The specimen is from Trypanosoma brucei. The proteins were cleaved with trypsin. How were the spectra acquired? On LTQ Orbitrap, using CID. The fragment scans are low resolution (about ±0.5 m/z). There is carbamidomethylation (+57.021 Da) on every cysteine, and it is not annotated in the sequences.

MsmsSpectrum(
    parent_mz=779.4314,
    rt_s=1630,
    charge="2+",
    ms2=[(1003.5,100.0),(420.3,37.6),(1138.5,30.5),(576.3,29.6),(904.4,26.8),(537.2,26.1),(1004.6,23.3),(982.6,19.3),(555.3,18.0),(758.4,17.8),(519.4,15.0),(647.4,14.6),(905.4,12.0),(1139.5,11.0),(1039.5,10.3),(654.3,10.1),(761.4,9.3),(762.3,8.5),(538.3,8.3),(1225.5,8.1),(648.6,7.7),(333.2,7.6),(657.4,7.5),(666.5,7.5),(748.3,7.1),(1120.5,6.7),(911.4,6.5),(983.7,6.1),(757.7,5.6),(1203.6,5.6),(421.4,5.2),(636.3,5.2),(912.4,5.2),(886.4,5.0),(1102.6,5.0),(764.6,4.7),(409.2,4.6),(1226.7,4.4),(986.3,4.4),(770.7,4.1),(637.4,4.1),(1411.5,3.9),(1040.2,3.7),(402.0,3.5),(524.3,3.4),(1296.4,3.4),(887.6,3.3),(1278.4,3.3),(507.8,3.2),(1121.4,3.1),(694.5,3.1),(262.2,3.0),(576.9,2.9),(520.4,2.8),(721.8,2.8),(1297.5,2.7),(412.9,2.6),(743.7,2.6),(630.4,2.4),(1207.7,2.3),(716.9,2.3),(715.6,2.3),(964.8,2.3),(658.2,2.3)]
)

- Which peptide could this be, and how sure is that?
  ILQTVVEQAGVSADK [very high, 99%]

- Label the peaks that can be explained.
  y2 262.2
y3 333.2
y4 420.3
y4 13C 421.4
y5 519.4
y5 13C 520.4
b5-H2O 537.2
b5 555.3
y6 576.3
y7-NH3 630.4
b6-H2O 636.3
y7 647.4
y7 13C 648.6
b6 654.3
y13^2+ 666.5
y8-NH3 758.4
y9-H2O 886.4
y9-H2O 13C 887.6
y9 904.4
y9 13C 905.4
b8 911.4
b9 982.6
b9 13C 983.7
y10 1003.5
y10 13C 1004.6
b10 1039.5
y11 1102.6
b11 1138.5
b11 13C 1139.5
y12 1203.6
b12-H2O 1207.7
b12 1225.5